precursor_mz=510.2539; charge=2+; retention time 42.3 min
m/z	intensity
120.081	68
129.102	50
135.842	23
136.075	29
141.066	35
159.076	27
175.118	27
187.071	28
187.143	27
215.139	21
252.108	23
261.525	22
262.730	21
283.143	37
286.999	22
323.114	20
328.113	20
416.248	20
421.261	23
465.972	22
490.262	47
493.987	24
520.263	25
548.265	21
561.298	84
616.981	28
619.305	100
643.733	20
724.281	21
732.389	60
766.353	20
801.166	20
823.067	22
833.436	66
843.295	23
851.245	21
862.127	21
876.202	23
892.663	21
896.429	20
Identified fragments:
m/z 175.118: y1 +R
m/z 490.262: y4 +DTV
m/z 619.305: y5 +E
m/z 732.389: y6 +L
m/z 833.436: y7 +T
m/z 187.071: b2 +GE
m/z 159.076: a2
Call: GETLEDTVR
Estimated confidence: very high, 99%
Molecular formula: C41H70N12O18 | Calculated monoisotopic mass: 1018.4931 Da | Explained intensity: 28% | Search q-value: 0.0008 | From protein: aspartate carbamoyltransferase (CHLRE_02g079700v5, A0A2K3E0J4) | Residues: 142-150 | Observed mass: 1018.493 Da | Stretches of unproven order: G1-E2, D6-V8

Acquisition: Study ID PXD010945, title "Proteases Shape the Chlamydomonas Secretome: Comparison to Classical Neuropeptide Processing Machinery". Species sampled: Chlamydomonas reinhardtii. The sample: material: soluble secretome of mating gametes; extract: SDS-PAGE gel slice, tryptic digest. Enzymatic digestion was performed using trypsin. Acquisition instrument: Orbitrap Fusion.